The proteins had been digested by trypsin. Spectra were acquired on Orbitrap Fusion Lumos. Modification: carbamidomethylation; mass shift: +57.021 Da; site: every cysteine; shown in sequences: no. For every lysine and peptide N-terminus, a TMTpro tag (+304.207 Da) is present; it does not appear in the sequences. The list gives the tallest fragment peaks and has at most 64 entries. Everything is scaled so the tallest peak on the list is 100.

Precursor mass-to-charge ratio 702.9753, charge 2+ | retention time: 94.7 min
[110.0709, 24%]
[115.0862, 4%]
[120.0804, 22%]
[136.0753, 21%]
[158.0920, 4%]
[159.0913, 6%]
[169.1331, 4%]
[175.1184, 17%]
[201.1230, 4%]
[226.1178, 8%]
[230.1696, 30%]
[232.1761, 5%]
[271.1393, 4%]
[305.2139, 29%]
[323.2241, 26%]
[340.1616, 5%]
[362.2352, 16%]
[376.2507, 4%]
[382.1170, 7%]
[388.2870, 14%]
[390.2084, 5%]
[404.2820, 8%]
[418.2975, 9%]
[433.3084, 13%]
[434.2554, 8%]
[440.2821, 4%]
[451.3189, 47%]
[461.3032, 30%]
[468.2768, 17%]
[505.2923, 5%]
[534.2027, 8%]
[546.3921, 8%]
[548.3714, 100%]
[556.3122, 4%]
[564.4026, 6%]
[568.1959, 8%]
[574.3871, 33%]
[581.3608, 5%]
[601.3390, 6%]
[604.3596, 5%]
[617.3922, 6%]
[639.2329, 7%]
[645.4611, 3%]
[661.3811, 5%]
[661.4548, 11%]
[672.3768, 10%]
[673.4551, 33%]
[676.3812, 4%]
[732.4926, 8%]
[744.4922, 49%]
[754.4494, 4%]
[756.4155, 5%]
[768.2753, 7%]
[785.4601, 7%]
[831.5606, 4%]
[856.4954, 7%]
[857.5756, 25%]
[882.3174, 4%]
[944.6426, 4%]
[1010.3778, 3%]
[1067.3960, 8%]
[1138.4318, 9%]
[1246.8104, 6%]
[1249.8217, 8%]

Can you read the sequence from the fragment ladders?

At charge 2+, a precursor m/z of 702.9753 gives a neutral mass of 1403.936 Da.

In the y series, reading runs from the C-terminus and begins at water plus a proton (19.018):
y1 451.3189: +432.3011 = K(+304.21)
y2 548.3714: +97.0525 = P
y3 661.4548: +113.0834 = L/I
y4 732.4926: +71.0378 = A
y5 831.5606: +99.0680 = V
y6 944.6426: +113.0820 = L/I
Spacing between the final y ion and MH+: 460.30 = maybe R, or G + V, after taking off the terminal +304.21; order not shown

Beginning at a proton (1.007), read the b ions from the N-terminus:
b1 362.2352: +361.2279 = G with the terminal +304.21
b2 461.3032: +99.0680 = V
b3 574.3871: +113.0839 = L/I
b4 673.4551: +99.0680 = V
b5 744.4922: +71.0371 = A
b6 857.5756: +113.0834 = L/I
Delta mass, final b ion to full peptide (MH+ minus water): 529.36 = maybe K(+304.21) + P; order not shown

This spectrum was matched to GVLVALPK, which has a computed mass of 1403.936 Da. The masses do not tell L from I, so that choice is not read from the ladders.

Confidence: 99%
Explained peaks:
305.21  intact tag
362.24  b1
433.31  a2
451.32  y1
461.30  b2
546.39  a3
548.37  y2
574.39  b3
645.46  a4
661.45  y3
673.46  b4
732.49  y4
744.49  b5
831.56  y5
857.58  b6
944.64  y6